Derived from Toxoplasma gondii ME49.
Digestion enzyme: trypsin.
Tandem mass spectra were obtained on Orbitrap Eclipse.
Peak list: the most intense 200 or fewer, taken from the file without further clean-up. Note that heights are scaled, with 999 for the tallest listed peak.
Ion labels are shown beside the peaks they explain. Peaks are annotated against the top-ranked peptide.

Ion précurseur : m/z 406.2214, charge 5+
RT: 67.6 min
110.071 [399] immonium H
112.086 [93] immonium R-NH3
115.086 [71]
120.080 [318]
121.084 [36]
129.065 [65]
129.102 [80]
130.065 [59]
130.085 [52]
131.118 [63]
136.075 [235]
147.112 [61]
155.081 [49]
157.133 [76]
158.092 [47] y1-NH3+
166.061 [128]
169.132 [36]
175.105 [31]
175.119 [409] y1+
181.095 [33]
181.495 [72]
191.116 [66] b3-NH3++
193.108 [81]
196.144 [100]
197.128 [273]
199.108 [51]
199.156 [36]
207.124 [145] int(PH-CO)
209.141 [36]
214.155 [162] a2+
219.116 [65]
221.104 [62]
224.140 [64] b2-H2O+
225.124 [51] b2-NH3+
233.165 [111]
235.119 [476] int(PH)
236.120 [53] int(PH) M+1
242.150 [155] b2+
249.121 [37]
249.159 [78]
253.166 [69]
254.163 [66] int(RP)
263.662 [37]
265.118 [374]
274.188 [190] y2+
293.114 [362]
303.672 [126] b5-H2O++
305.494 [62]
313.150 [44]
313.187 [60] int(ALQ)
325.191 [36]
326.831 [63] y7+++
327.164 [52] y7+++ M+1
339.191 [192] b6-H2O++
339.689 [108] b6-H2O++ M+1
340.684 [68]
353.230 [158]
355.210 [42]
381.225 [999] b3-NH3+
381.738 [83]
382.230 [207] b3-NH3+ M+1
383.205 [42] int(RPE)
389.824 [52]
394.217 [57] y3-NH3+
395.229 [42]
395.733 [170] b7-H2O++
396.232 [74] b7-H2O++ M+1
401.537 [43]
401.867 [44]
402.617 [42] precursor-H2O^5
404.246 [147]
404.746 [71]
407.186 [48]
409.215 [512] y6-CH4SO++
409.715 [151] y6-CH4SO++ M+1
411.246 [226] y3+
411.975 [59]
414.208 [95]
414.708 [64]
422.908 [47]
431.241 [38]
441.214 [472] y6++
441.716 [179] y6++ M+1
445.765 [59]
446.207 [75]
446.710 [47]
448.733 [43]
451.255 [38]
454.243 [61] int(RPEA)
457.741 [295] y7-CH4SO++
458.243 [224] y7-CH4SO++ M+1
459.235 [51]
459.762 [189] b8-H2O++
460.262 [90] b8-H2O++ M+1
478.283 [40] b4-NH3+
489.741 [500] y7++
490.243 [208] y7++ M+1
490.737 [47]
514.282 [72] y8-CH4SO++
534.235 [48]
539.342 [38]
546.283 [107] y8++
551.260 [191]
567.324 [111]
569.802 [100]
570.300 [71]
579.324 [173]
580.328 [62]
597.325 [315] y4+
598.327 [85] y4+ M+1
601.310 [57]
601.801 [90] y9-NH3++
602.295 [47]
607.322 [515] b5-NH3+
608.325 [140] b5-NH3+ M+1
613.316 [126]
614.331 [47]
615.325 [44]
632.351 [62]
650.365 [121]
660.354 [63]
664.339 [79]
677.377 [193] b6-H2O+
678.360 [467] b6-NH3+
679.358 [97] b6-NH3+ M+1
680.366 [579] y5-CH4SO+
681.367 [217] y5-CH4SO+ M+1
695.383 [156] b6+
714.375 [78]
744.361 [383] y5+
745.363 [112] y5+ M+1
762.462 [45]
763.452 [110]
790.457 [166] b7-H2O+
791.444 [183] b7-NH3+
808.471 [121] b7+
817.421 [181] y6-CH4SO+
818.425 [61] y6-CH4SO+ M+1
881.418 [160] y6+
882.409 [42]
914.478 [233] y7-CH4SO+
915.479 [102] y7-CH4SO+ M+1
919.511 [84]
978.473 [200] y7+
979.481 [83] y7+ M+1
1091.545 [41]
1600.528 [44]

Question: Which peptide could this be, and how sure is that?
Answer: QLRPEALQLPHM[+15.9949]WHVR, 99%

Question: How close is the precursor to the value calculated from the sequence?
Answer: Calc. m/z 406.2209, error +1.1 ppm.

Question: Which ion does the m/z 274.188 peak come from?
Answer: The ion y2+ gives the peak at m/z 274.188; it corresponds to the last 2 residues (VR), charge 1+.

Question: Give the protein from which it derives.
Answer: Transmembrane protein (TGME49_215980, A0A125YHJ4), residues 119 to 134.